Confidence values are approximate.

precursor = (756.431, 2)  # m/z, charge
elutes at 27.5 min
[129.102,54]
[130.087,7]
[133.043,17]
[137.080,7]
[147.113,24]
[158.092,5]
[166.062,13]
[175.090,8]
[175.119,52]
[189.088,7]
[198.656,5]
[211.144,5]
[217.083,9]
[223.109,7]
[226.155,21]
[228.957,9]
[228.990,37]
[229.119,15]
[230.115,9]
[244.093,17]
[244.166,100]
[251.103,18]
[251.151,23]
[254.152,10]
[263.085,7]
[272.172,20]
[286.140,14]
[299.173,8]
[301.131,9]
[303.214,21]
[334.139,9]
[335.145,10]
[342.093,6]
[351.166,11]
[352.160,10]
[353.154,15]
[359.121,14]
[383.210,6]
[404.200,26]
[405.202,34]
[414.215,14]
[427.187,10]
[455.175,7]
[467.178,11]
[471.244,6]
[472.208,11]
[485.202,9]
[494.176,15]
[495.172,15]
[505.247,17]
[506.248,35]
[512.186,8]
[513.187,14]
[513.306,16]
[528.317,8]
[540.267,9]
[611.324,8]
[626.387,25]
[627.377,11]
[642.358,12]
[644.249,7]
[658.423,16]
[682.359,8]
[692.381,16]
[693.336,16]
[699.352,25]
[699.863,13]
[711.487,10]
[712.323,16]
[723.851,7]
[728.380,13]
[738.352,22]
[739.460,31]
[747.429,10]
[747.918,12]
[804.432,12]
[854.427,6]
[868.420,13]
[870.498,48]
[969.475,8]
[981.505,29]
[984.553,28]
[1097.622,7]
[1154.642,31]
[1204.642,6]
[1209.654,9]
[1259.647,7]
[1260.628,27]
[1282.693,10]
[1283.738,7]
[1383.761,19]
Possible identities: {"KTQGLNPDILEKR": "secure, 99%"}
Modifications: none
Formula: C65H114N20O21
Calculated monoisotopic mass: 1510.8467 Da
Share of listed intensity explained: 22%
Observed mass: 1510.847 Da
Peak labels: y1-NH3 at 158.092; y1 at 175.119; int QGL at 299.173; y2 at 303.214; int DILE at 471.244; b5 at 528.317; b6 at 642.358; y5 at 658.423; y12++ at 692.381; precursor-H2O++ at 747.429; precursor-NH3++ at 747.918; b8 at 854.427; y7 at 870.498; y8 at 984.553; y9 at 1097.622; y10 at 1154.642; b11 at 1209.654; y11 at 1282.693; y12 at 1383.761

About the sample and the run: The sample was digested using trypsin. Setup: Orbitrap Exploris 480, HCD.